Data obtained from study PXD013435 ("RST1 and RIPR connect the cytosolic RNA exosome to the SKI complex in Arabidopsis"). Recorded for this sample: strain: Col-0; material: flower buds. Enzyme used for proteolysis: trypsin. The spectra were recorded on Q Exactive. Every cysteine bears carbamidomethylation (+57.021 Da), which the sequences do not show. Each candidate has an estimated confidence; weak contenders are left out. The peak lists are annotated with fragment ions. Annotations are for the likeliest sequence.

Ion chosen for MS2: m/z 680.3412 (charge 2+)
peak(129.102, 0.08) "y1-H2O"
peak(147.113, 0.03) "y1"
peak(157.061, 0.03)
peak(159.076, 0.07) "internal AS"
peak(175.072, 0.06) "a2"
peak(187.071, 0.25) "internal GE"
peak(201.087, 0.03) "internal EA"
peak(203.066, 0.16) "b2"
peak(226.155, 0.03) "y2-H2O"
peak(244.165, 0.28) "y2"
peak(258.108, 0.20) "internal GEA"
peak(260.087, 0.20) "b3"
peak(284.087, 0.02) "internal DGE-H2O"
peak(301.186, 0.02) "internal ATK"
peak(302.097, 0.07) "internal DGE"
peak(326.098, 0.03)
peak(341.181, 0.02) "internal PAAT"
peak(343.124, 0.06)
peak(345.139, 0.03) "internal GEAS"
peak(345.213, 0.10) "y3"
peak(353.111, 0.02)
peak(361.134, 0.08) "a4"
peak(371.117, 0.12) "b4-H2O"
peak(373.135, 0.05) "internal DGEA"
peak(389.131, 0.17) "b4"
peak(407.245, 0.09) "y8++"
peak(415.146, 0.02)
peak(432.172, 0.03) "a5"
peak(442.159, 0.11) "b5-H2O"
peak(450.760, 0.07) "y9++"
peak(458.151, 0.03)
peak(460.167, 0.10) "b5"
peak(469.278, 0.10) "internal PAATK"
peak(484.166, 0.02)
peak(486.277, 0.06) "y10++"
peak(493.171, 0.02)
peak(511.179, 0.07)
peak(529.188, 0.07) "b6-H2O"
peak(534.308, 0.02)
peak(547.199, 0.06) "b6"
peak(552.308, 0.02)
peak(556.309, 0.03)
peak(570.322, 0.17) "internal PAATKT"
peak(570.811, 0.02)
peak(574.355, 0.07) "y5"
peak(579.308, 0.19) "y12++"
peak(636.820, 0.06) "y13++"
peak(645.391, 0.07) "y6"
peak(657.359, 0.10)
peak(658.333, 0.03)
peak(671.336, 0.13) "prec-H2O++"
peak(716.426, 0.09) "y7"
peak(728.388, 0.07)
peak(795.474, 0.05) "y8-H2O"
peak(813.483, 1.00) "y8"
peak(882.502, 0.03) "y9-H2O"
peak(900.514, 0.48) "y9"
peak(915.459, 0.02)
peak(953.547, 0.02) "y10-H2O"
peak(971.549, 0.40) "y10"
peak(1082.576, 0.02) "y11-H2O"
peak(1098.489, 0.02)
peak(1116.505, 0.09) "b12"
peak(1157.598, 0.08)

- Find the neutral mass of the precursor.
  1358.668 Da, which is the difference m/z − 1.00728 multiplied by 2.

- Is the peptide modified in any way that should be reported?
  The answer is no.

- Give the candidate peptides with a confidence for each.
  SDGEASPAATKTPK [99%]